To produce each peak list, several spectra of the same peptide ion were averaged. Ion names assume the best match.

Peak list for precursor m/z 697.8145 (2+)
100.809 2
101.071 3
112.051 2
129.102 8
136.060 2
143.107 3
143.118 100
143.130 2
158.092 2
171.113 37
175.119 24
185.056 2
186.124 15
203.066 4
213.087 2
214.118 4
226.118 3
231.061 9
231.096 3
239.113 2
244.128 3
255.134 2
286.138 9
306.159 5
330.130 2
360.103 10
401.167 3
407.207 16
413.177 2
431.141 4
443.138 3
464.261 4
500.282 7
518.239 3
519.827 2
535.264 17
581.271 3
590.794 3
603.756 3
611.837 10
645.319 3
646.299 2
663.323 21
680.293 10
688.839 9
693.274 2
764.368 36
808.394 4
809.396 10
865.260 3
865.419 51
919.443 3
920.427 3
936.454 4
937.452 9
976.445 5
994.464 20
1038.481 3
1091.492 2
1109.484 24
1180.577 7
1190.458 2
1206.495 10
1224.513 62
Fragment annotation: y1 +R 175.12; y2 +M 306.16; y3 +T 407.21; y4 +Q 535.26; y5 +Q 663.32; y6 +T 764.37; y7 +T 865.42; y8 +E 994.46; y9 +D 1109.48; y10 +D 1224.51; b2 +AV 171.11; b3 +D 286.14; b4 +D 401.17; y1-NH3 158.09; y4-NH3 518.24; y5-H2O 645.32; y5-NH3 646.30; y8-H2O 976.45; y10-H2O 1206.50; y10-H2O^2 603.76; a2 143.12; int DD-CO 203.07; int ET-H2O 213.09; int DD 231.06; int ET 231.10; int VDD 330.13; int DDE 360.10; Q immonium 101.07
Assignment: AVDDETTQQTMR (99%)
Source protein: Threonine synthase (thrC, P00934) | Location: 330-341 | Protein's organism: Escherichia coli | Residues whose order the peaks leave open: A1-V2

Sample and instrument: Organism: Escherichia coli. The spectra were recorded with HCD fragmentation.